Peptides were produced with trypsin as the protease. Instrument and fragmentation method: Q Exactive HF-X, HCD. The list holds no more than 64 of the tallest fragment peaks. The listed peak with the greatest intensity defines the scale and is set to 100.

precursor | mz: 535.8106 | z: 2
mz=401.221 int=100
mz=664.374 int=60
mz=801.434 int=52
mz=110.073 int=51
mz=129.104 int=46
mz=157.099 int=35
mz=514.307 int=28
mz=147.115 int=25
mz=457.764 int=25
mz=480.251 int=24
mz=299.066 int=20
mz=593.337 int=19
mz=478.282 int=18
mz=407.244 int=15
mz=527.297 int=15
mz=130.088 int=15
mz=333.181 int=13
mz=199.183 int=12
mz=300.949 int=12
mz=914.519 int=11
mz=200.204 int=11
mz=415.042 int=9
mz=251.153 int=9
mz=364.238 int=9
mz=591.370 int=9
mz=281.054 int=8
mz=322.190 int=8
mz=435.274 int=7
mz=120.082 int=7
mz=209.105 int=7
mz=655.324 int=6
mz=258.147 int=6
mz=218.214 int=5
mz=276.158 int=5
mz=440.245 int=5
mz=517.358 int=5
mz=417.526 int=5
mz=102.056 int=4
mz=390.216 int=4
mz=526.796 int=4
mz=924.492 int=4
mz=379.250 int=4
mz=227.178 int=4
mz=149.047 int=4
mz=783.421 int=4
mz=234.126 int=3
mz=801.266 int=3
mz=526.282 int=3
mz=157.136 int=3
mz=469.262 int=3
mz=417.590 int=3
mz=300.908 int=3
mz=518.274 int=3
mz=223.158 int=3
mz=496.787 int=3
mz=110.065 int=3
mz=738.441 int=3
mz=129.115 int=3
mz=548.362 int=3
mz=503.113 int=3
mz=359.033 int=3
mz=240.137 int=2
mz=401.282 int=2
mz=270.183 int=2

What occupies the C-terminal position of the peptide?
Lysine, written K.

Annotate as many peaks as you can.
147.115 [y1]; 276.158 [y2]; 333.181 [y3]; 480.251 [y4]; 593.337 [y5]; 664.374 [y6]; 801.434 [y7]; 401.221 [y7²⁺]; 914.519 [y8]; 457.764 [y8²⁺]; 157.099 [b1]; 270.183 [b2]; 407.244 [b3]; 478.282 [b4]; 591.370 [b5]; 738.441 [b6]; 130.088 [y1-NH3]; 258.147 [y2-H2O]; 783.421 [y7-H2O]; 129.104 [a1]; 379.250 [a3]; 527.297 [p-NH3²⁺]; 209.105 [HA internal]; 223.158 [LH-CO internal]; 251.153 [LH internal]; 322.190 [LHA internal]; 435.274 [LHAI internal]; 469.262 [HAIF internal]; 102.056 [imm(E)]; 110.073 [imm(H)]; 120.082 [imm(F)]

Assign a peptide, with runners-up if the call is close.
[Carbamyl]-LLHAIFGEK
Reliability: probable, 90%